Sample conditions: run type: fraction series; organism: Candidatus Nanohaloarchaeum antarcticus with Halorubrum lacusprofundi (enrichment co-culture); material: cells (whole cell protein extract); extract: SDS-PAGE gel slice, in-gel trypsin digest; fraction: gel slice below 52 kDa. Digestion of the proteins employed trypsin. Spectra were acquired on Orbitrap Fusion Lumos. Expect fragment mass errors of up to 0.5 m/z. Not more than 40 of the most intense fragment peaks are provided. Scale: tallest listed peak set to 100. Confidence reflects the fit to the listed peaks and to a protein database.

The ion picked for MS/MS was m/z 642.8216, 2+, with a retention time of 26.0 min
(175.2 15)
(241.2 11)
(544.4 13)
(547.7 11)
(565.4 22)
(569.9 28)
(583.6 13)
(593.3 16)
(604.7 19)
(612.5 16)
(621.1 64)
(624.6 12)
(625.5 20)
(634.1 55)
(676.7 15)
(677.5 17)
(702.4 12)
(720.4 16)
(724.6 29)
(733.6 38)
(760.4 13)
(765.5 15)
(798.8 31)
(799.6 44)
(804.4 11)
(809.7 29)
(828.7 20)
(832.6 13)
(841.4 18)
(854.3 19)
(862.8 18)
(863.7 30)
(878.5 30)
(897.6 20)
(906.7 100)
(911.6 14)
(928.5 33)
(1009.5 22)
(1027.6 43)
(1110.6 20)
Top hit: TRVSFETGMTR, 0.99
Chemical formula: C53H89N17O18S | Backbone bonds with an ion: 7 of 10 | Order not shown by the fragments: T1-R2, F5-E6, T7-G8
Fragment ions:
175.2: y1+
565.4: y5+
841.4: y7+
928.5: y8+
1027.6: y9+
720.4: b6+
878.5: b8+
1009.5: b9+
1110.6: b10+
241.2: b2-NH3+
702.4: b6-H2O+
804.4: b7-NH3+
634.1: precursor-H2O++